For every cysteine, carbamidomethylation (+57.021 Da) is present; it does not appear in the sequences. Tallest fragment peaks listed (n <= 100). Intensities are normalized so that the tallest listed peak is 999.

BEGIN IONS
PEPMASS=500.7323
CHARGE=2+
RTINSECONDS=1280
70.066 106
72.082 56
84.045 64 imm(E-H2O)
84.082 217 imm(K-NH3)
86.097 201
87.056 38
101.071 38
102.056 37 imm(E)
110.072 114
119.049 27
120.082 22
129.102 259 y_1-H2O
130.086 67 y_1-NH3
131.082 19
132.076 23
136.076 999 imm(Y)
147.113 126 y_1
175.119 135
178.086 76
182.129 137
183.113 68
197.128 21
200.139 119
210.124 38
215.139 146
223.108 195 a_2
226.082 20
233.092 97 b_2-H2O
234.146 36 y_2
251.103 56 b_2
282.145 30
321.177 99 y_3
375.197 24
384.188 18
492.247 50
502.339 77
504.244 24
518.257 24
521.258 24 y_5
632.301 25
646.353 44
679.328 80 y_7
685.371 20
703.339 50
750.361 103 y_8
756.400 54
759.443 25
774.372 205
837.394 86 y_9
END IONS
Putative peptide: YSAGTAESSK
Assignment confidence: high
Also possible: none close
PTMs: none
Matched intensity: 55%
Backbone bonds with an ion: 7 of 9
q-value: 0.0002
Looks chimeric with: QVAAQEAER (2+), giving 175.119 y_1 | 375.197 y_3 | 504.244 y_4 | 632.301 y_5 | 703.339 y_6 | 774.372 y_7

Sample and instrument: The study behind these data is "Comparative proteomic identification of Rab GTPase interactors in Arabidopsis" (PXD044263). The biological source of the sample is Arabidopsis thaliana. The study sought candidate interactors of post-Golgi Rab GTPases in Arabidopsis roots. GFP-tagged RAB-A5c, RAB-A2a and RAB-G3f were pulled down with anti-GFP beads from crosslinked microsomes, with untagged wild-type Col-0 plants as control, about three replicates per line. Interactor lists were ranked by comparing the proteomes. Conditions of this sample: strain: Col-0; material: roots; treatment: naphthyl acetic acid; dose: 5 µM; time: 3 days after treatment (17 days growth); medium: 0.3x Murashige and Skoog, 1% sucrose, liquid; extract: anti-GFP co-immunoprecipitation of crosslinked microsomes. Digested with trypsin. Spectra from Q Exactive.